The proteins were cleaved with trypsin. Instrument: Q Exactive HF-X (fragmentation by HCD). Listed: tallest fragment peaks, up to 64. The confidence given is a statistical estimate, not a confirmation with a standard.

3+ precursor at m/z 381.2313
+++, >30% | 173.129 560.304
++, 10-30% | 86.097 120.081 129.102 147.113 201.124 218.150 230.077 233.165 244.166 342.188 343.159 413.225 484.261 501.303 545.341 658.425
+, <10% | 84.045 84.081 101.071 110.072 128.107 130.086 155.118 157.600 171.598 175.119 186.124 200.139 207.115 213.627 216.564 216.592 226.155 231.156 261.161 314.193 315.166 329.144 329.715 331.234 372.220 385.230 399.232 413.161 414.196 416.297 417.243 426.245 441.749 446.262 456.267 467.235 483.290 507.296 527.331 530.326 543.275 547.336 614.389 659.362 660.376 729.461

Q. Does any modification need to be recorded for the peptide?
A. None.

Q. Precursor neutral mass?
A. 1140.672 Da, obtained as 3 × (m/z − 1.00728).

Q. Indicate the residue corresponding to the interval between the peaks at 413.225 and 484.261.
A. The spacing comes out at 71.036. That corresponds to alanine (A), residue mass 71.037.

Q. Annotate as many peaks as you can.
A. 147.113 [y1]; 416.297 [y3]; 545.341 [y4]; 658.425 [y5]; 329.715 [y5^2]; 729.461 [y6]; 342.188 [b3]; 171.598 [b3^2]; 413.225 [b4]; 207.115 [b4^2]; 484.261 [b5]; 441.749 [b8^2]; 129.102 [y1-H2O]; 130.086 [y1-NH3]; 200.139 [y3-NH3^2]; 527.331 [y4-H2O]; 456.267 [y8-NH3^2]; 467.235 [b5-NH3]; 314.193 [a3]; 385.230 [a4]; 399.232 [internal LER]; 84.045 [imm(E-H2O)]; 84.081 [imm(K-NH3)]; 86.097 [imm(L/I)]; 101.071 [imm(Q)]

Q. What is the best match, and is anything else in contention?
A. RGQAALERLK
ID confidence: very high

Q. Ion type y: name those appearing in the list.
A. y1, y3, y4, y5 and y6.

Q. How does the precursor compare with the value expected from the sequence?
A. We calculate m/z 381.2315, so the error is -0.6 ppm.

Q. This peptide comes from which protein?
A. Large ribosomal subunit protein uL13 (Rpl13a, P19253), residues 94 to 103 (other genes whose proteins hold it: 1).